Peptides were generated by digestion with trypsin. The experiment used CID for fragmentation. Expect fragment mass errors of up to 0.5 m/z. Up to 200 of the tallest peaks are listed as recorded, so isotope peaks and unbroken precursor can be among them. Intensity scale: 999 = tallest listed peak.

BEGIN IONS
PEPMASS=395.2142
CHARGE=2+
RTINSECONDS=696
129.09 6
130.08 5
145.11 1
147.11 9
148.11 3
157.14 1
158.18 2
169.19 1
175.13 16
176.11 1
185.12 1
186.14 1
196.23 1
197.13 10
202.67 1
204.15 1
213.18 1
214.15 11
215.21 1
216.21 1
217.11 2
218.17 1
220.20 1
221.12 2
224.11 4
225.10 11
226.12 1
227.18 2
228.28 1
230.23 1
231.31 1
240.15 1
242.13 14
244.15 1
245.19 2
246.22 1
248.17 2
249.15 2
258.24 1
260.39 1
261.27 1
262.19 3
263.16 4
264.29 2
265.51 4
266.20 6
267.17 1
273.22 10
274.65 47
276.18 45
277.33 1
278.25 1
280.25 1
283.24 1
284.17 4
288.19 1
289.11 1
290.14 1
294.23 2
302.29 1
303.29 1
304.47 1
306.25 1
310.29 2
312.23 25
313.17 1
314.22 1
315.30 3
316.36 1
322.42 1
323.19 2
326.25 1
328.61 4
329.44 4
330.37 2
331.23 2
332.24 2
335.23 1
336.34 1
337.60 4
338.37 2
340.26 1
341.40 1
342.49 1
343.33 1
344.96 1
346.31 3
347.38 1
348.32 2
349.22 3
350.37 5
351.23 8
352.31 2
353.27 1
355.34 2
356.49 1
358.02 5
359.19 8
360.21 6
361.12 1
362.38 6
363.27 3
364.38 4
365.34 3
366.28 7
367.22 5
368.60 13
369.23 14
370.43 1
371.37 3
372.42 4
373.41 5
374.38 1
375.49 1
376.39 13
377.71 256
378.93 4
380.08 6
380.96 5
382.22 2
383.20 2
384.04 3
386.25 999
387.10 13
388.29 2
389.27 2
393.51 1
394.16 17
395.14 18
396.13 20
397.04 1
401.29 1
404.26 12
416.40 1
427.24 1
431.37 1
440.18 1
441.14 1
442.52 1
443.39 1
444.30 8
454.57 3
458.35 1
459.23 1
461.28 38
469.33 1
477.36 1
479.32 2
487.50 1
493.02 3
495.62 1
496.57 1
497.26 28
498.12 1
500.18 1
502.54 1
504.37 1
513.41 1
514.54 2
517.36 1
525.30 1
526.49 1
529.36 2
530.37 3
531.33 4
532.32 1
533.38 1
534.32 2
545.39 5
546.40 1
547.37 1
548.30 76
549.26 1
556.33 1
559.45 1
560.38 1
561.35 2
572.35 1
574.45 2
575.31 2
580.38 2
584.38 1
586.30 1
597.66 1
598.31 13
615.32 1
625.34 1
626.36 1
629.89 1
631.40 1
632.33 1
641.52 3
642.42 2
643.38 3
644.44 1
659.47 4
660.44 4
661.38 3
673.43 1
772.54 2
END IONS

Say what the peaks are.
548.30 y5, 274.65 y5²⁺, 276.18 y2, 461.28 y4, 497.26 b5-NH3, 312.23 b3-NH3, 549.26 y5 13C, 498.12 b5-NH3 13C

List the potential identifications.
QLSGQTR (confidence 99%)

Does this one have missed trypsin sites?
Zero missed sites.

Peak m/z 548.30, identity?
You are looking at y5 at m/z 548.30, which corresponds to the last 5 residues (SGQTR), charge 1+.

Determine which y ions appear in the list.
y2, y4 and y5.